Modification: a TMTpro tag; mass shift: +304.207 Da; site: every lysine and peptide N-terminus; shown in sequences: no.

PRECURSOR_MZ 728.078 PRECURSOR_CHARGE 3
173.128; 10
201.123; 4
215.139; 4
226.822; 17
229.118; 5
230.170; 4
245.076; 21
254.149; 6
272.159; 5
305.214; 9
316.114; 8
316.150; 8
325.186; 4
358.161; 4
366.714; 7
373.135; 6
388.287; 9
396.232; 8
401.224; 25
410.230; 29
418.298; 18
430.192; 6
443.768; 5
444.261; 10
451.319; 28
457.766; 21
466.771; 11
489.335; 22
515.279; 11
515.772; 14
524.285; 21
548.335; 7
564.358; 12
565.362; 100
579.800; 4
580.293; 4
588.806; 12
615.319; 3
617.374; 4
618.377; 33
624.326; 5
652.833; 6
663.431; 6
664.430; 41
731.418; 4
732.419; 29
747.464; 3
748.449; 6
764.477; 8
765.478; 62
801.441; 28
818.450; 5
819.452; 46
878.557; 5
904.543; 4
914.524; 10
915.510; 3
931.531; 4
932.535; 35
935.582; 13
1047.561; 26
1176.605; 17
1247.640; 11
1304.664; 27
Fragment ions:
565.362  y2
765.478  y4
819.452  b5
664.430  y3
932.535  b6
618.377  b3
732.419  b4
451.319  y1
801.441  b5-H2O
1304.664  b10
1047.561  b7
489.335  b2
245.076  DE internal
418.298  b1
1176.605  b8
935.582  y6
1247.640  b9
914.524  b6-H2O
173.128  SL-CO internal
305.214  cleaved tag
316.114  DEA internal
316.150  SLD internal
548.335  y2-NH3
430.192  NSLD internal
748.449  y4-NH3
254.149  GIT-H2O internal
373.135  DEAG internal
272.159  GIT internal
229.118  LD internal
878.557  y5
904.543  a6
201.123  SL internal
358.161  LDE internal
215.139  IT internal
747.464  y4-H2O
915.510  b6-NH3
Best match: LAENSLDEAGITVNK (99%)
Theoretical neutral mass: 2181.2138 Da; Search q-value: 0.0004; From protein: Serine hydroxymethyltransferase (glyA, Q6MLK1); Observed mass: 2181.212 Da

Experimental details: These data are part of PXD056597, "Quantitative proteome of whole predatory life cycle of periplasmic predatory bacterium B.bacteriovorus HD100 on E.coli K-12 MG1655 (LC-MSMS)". Sampled organism(s): Bdellovibrio bacteriovorus HD100. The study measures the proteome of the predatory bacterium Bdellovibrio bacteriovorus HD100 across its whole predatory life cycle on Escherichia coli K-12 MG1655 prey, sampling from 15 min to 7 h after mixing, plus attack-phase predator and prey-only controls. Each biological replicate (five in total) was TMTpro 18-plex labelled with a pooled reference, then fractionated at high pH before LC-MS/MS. Conditions of this sample: strain: HD100 and K-12 MG1655; material: cell pellet; genotype: wild type; medium: Ca/HEPES buffer. Protein digestion was performed with trypsin. The instrument in this experiment was Orbitrap Fusion Lumos.